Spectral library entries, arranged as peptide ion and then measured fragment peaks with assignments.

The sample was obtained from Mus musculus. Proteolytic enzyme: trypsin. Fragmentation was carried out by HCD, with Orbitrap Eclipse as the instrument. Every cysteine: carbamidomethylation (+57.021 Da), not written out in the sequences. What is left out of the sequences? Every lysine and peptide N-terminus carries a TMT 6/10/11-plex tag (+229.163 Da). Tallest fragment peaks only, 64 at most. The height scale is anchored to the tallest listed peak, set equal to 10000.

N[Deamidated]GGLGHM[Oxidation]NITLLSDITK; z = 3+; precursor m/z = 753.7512
230.170; I=10000 whole tag | 629.345; I=4893 b5 | 376.275; I=4238 y1 | 383.705; I=3872 b6 2+ | 110.071; I=3552 Imm-H | 345.197; I=2593 b1 | 343.254; I=2507 | 369.708; I=2203
315.259; I=2180 | 477.323; I=2147 y2 | 686.391; I=2117 | 514.244; I=2074 b8 2+ | 792.465; I=1906 y5 | 447.312; I=1785 | 457.223; I=1649 b7 2+ | 590.407; I=1553 y3
1351.764; I=1505 | 1349.755; I=1493 | 181.576; I=1487 | 425.224; I=1433 | 482.245; I=1375 | 905.549; I=1362 y6 | 571.365; I=1337 | 572.324; I=1191 b4
961.508; I=1177 | 1164.635; I=1121 | 766.404; I=1000 b6 | 960.509; I=978 | 248.180; I=917 | 1348.754; I=889 | 936.523; I=883 | 580.807; I=866
612.305; I=842 b10-H2O 2+ | 1119.680; I=840 y8 | 707.414; I=795 | 821.497; I=793 | 705.433; I=789 y4 | 1051.550; I=735 | 580.306; I=730 | 1131.612; I=709
456.338; I=693 | 546.381; I=646 | 176.159; I=644 | 1018.632; I=640 y7 | 544.329; I=638 a4 | 188.159; I=610 | 468.247; I=566 | 1060.577; I=565
459.239; I=548 b3 | 186.153; I=544 | 570.786; I=533 b9 2+ | 500.748; I=526 | 500.247; I=518 | 173.149; I=517 | 738.409; I=516 a6 | 820.498; I=513
525.291; I=509 | 935.525; I=504 | 1050.551; I=504 | 524.789; I=497 | 556.790; I=490 | 344.145; I=489 | 799.475; I=462 | 1163.636; I=450
Conf.: firm

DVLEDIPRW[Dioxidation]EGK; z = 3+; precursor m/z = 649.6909
801.418; I=10000 b5 | 230.170; I=7388 whole tag | 573.827; I=7197 y7 2+ | 345.197; I=3691 b1 | 444.265; I=2852 b2 | 591.370; I=2739 | 110.071; I=2659 | 896.973; I=2496
895.469; I=2258 | 557.349; I=2223 b3 | 433.297; I=2126 y2 | 478.286; I=1847 | 376.275; I=1838 y1 | 763.381; I=1757 y4-NH3 | 686.392; I=1683 b4 | 1016.535; I=1488 y6-NH3
886.447; I=1484 | 188.070; I=1416 | 425.261; I=1409 | 517.284; I=1394 y6 2+ | 508.771; I=1351 y6-NH3 2+ | 248.180; I=1318 | 780.407; I=1213 y4 | 175.119; I=1210
991.530; I=1195 | 690.438; I=1187 | 273.212; I=1141 | 801.937; I=1132 y11 2+ | 989.519; I=1125 | 894.969; I=1041 | 416.270; I=1037 a2 | 912.416; I=1002
914.501; I=970 b6 | 562.339; I=951 y3 | 331.218; I=897 | 159.092; I=818 Imm-W | 564.324; I=802 | 233.092; I=784 | 120.081; I=782 | 592.845; I=782
384.271; I=754 | 631.339; I=720 y8 2+ | 795.402; I=711 | 136.076; I=689 | 237.134; I=670 | 563.375; I=670 | 1632.801; I=643 | 707.465; I=640
988.521; I=637 | 343.254; I=626 | 1638.815; I=620 | 181.573; I=614 | 1025.499; I=606 | 919.481; I=601 y5-NH3 | 173.149; I=594 | 160.076; I=549
247.197; I=541 | 729.433; I=539 | 429.776; I=527 | 186.153; I=523 | 188.159; I=521 | 424.250; I=520 | 887.962; I=518 | 254.161; I=510 internal-PR
Conf.: good

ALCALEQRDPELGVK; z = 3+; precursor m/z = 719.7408
230.170; I=10000 whole tag | 376.275; I=4360 y1 | 687.888; I=2981 | 871.544; I=2556 y6 | 301.207; I=2283 b1 | 110.071; I=2247 | 645.359; I=1881 b4 | 532.365; I=1868 y3
273.212; I=1569 a1 | 574.322; I=1542 b3 | 758.442; I=1328 b5 | 248.180; I=1326 | 175.119; I=1296 | 414.291; I=1294 b2 | 887.485; I=1260 b6 | 645.449; I=1243 y4
643.839; I=1030 b9 2+ | 446.244; I=1006 | 188.159; I=911 | 687.386; I=707 | 1217.641; I=701 | 176.159; I=681 | 1000.545; I=680 | 859.482; I=668
475.344; I=631 y2 | 173.149; I=616 | 358.229; I=607 | 186.153; I=568 | 249.098; I=568 | 1216.640; I=553 | 608.349; I=547 | 227.102; I=534
343.254; I=533 | 686.885; I=519 | 1132.554; I=517 | 607.847; I=505 | 345.159; I=497 internal-LCA | 199.107; I=492 | 159.091; I=478 | 1129.546; I=472
181.576; I=471 | 635.869; I=463 y9 2+ | 564.297; I=449 | 730.443; I=448 a5 | 251.150; I=444 | 136.076; I=428 | 331.218; I=425 | 1219.651; I=420
477.323; I=410 | 1842.955; I=410 | 247.196; I=407 | 919.503; I=406 | 546.327; I=396 a3 | 617.363; I=392 a4 | 541.345; I=389 | 120.081; I=376
407.240; I=370 | 774.491; I=361 y5 | 386.296; I=361 a2 | 1847.975; I=361 | 659.399; I=358 | 658.397; I=356 | 240.098; I=356 | 400.194; I=354 internal-QRD
Conf.: firm